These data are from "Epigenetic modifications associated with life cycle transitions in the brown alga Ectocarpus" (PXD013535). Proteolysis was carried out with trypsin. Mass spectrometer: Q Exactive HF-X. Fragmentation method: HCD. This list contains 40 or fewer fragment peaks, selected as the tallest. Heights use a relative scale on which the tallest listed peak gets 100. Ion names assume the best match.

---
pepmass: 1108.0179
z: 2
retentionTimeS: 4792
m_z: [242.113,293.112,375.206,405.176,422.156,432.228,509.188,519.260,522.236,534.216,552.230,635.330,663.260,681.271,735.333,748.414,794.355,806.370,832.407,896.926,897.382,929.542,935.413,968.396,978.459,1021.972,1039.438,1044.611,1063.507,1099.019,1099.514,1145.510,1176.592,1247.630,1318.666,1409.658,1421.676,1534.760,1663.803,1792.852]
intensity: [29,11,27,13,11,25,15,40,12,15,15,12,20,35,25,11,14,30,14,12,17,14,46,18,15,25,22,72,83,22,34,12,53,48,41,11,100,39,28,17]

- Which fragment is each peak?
  375.206 is y3+ +PMK, 432.228 is y4+ +G, 519.260 is y5+ +S, 735.333 is y7+ +SE, 806.370 is y8+ +A, 935.413 is y9+ +E, 1063.507 is y10+ +K, 1176.592 is y11+ +I, 1247.630 is y12+ +A, 1318.666 is y13+ +A, 1421.676 is y14+ +C, 1534.760 is y15+ +I, 1663.803 is y16+ +E, 832.407 is y16++, 1792.852 is y17+ +E, 896.926 is y17++, 978.459 is y18++ +Y, 1021.972 is y19++ +S, 552.230 is b5+, 681.271 is b6+ +E, 794.355 is b7+ +I, 968.396 is b9+ +CA, 1039.438 is b10+ +A, 1409.658 is b13+ +IKE, 242.113 is b3-H2O+, 405.176 is b4-H2O+, 534.216 is b5-H2O+, 663.260 is b6-H2O+, 1099.019 is p-H2O++, 293.112 is internal-YE, 422.156 is internal-YEE, 509.188 is internal-SYEE, 1099.514 is p-H2O++ M+1

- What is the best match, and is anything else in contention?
  ATSYEEICAAIKEASESGPMK
Posterior probability: 99%
Other contenders: none found

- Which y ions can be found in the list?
  y3, y4, y5, y7, y8, y9, y10, y11, y12, y13, y14, y15, y16, y17, y18 and y19.